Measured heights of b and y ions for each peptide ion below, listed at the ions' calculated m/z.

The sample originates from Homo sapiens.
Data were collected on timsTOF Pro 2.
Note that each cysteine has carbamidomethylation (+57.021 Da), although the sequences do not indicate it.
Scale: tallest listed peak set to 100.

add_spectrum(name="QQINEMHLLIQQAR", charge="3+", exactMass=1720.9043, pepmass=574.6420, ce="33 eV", ions=[(374.215, 32, "y3"), (489.796, 27, "y8++"), (502.273, 64, "y4"), (615.357, 100, "y5"), (619.837, 36, "y10++"), (676.859, 42, "y11++"), (728.441, 51, "y6"), (733.401, 46, "y12++"), (841.525, 21, "y7"), (978.584, 34, "y8")])

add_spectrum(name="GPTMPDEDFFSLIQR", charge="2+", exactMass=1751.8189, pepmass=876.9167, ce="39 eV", ions=[(256.129, 100, "b3"), (387.170, 67, "b4"), (416.262, 23, "y3"), (529.346, 48, "y4"), (616.378, 75, "y5"), (763.446, 26, "y6"), (910.515, 42, "y7"), (1025.542, 34, "y8"), (1154.584, 20, "y9"), (1269.611, 33, "y10"), (1366.664, 39, "y11"), (1497.704, 37, "y12")])

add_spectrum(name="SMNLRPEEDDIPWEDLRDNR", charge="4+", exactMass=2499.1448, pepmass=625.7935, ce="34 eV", ions=[(289.162, 47, "y2"), (333.123, 20, "b3"), (337.191, 58, "y5++"), (552.265, 43, "y8++"), (560.290, 52, "y4"), (594.253, 40, "b10++"), (600.791, 100, "y9++"), (602.308, 33, "b5"), (657.333, 61, "y10++"), (673.374, 28, "y5"), (788.401, 28, "y6"), (836.882, 42, "y13++"), (901.403, 31, "y14++"), (917.444, 22, "y7"), (949.929, 39, "y15++"), (1072.473, 6, "b9"), (1084.522, 6, "y17++"), (1141.543, 21, "y18++"), (1187.500, 45, "b10"), (1300.584, 11, "b11")])

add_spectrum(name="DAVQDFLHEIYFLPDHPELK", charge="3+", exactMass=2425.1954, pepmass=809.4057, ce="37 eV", ions=[(286.140, 73, "b3"), (414.198, 42, "b4"), (418.219, 95, "y7++"), (486.292, 63, "y4"), (528.243, 59, "b9++"), (529.225, 29, "b5"), (584.785, 48, "b10++"), (623.351, 7, "y5"), (629.827, 39, "y10++"), (738.378, 48, "y6"), (796.393, 48, "b13++"), (819.420, 59, "y13++"), (835.431, 64, "y7"), (926.437, 16, "b8"), (948.515, 50, "y8"), (949.496, 24, "y15++"), (1055.479, 41, "b9"), (1071.039, 49, "y17++"), (1095.583, 57, "y9"), (1120.573, 100, "y18++"), (1140.552, 7, "b19++"), (1168.563, 7, "b10"), (1258.647, 34, "y10"), (1331.627, 40, "b11"), (1371.731, 24, "y11"), (1478.695, 8, "b12")])

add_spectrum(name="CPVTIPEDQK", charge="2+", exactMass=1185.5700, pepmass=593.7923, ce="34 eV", ions=[(357.159, 100, "b3"), (390.198, 42, "y3"), (458.207, 80, "b4"), (519.241, 23, "y4"), (571.291, 25, "b5"), (616.294, 57, "y5"), (729.378, 55, "y6"), (830.425, 74, "y7"), (929.494, 57, "y8")])

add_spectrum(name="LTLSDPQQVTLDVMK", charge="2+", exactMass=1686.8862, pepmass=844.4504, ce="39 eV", ions=[(278.153, 100, "y2"), (328.223, 74, "b3"), (415.255, 47, "b4"), (492.249, 63, "y4"), (530.282, 68, "b5"), (605.333, 20, "y5"), (706.380, 46, "y6"), (805.449, 8, "y7"), (933.507, 31, "y8"), (1061.566, 28, "y9"), (1083.568, 31, "b10"), (1158.619, 42, "y10"), (1273.646, 20, "y11"), (1360.678, 45, "y12"), (1410.747, 41, "b13"), (1473.762, 20, "y13")])

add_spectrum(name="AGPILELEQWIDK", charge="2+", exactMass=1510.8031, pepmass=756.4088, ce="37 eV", ions=[(226.119, 100, "b3"), (262.140, 31, "y2"), (339.203, 37, "b4"), (375.224, 62, "y3"), (452.287, 24, "b5"), (561.303, 27, "y4"), (581.329, 13, "b6"), (689.362, 36, "y5"), (694.413, 21, "b7"), (818.404, 56, "y6"), (823.456, 18, "b8"), (931.488, 42, "y7"), (951.515, 34, "b9"), (1060.531, 66, "y8"), (1173.615, 46, "y9"), (1286.699, 18, "y10"), (1383.752, 29, "y11")])

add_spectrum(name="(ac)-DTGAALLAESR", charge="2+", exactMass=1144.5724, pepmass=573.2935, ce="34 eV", ions=[(575.315, 88, "y5"), (684.356, 100, "b7"), (688.399, 38, "y6"), (759.436, 89, "y7"), (884.436, 62, "b9"), (887.495, 71, "y9")])

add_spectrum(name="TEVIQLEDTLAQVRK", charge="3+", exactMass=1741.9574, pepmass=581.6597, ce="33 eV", ions=[(231.098, 41, "b2"), (303.214, 36, "y2"), (357.735, 51, "y6++"), (402.282, 48, "y3"), (408.259, 55, "y7++"), (443.250, 42, "b4"), (465.772, 45, "y8++"), (530.293, 78, "y9++"), (530.341, 46, "y4"), (571.309, 26, "b5"), (586.835, 100, "y10++"), (601.378, 42, "y5"), (650.865, 64, "y11++"), (684.393, 37, "b6"), (707.407, 57, "y12++"), (714.462, 36, "y6"), (756.941, 59, "y13++"), (815.510, 58, "y7"), (928.462, 8, "b8"), (930.537, 15, "y8"), (1059.579, 37, "y9"), (1172.663, 17, "y10"), (1300.722, 39, "y11")])

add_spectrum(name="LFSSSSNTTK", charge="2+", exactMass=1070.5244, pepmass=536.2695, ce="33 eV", ions=[(349.208, 42, "y3"), (550.283, 41, "y5"), (637.315, 32, "y6"), (724.347, 86, "y7"), (811.379, 100, "y8"), (925.426, 56, "b9"), (958.448, 49, "y9")])

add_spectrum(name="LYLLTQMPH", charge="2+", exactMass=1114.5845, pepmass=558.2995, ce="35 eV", ions=[(253.130, 70, "y2"), (277.155, 81, "b2"), (384.170, 84, "y3"), (390.239, 85, "b3"), (503.323, 90, "b4"), (512.229, 30, "y4"), (613.276, 76, "y5"), (726.360, 100, "y6"), (839.444, 23, "y7")])

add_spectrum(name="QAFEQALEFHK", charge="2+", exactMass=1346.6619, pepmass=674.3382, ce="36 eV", ions=[(284.172, 89, "y2"), (431.240, 44, "y3"), (476.214, 30, "b4"), (560.283, 40, "y4"), (673.367, 37, "y5"), (675.310, 100, "b6"), (744.404, 53, "y6"), (872.462, 37, "y7"), (1001.505, 30, "y8"), (1148.573, 26, "y9")])